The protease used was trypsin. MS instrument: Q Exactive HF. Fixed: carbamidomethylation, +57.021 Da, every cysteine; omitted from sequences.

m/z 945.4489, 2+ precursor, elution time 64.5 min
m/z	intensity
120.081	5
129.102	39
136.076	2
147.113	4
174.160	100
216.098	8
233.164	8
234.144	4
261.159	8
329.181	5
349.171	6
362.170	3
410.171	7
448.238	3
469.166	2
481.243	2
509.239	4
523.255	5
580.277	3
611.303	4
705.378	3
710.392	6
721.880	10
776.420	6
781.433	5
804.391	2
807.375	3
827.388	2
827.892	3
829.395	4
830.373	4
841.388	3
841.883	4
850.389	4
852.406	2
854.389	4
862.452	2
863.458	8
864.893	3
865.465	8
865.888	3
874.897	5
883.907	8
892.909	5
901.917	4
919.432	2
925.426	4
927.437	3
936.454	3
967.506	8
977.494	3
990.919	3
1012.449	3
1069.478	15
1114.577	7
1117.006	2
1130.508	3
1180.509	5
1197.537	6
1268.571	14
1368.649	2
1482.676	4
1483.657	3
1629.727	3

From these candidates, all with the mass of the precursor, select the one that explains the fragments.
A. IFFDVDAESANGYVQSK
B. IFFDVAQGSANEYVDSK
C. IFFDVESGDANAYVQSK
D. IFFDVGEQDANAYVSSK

It is B, IFFDVAQGSANEYVDSK.

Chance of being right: 0.99
Identified fragments:
ion	m/z
imm(F)	120.08
y1-H2O	129.10
imm(Y)	136.08
y1	147.11
internal-GSA	216.10
a2	233.16
y2	234.14
b2	261.16
y3	349.17
internal-FDV	362.17
internal-FFD	410.17
y4	448.24
internal-FFDV	509.24
b4	523.26
y5	611.30
b7-NH3	804.39
y7	854.39
y8	925.43
y9	1012.45
y10	1069.48
y11-NH3	1180.51
y11	1197.54
y12	1268.57
y14	1482.68
y15	1629.73